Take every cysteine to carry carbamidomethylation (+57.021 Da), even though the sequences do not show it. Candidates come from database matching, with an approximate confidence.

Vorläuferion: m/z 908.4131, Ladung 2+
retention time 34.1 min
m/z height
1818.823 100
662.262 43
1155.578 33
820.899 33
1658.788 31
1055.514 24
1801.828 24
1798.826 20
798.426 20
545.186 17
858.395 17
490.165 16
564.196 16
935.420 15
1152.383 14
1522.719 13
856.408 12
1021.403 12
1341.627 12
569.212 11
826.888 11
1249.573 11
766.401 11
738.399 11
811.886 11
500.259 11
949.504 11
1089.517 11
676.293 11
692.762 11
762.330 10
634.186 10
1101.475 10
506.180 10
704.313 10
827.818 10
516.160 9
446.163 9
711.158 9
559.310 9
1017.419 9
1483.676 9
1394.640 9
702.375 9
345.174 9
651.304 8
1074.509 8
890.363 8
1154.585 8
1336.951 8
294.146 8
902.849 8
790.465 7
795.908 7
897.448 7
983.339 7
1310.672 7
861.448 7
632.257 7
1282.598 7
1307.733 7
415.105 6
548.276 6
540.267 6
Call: TDDSSGVVEEHIGPVQF, fair, 75%; alternatively anything else, speculative, 25%
Measured neutral mass: 1814.812 Da
Explained peaks: 294.146 [y2], 1055.514 [y9], 1154.585 [y10], 1310.672 [y12], 506.180 [b5], 662.262 [b7], 890.363 [b9], 1522.719 [b15], 545.186 [b6-H2O]

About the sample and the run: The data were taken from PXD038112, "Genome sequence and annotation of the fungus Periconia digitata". Taxon: Periconia digitata. The sample: strain: Y3 (CNCM I-4278); material: mycelium. Peptides were produced with trypsin as the protease. The instrument in this experiment was timsTOF Pro.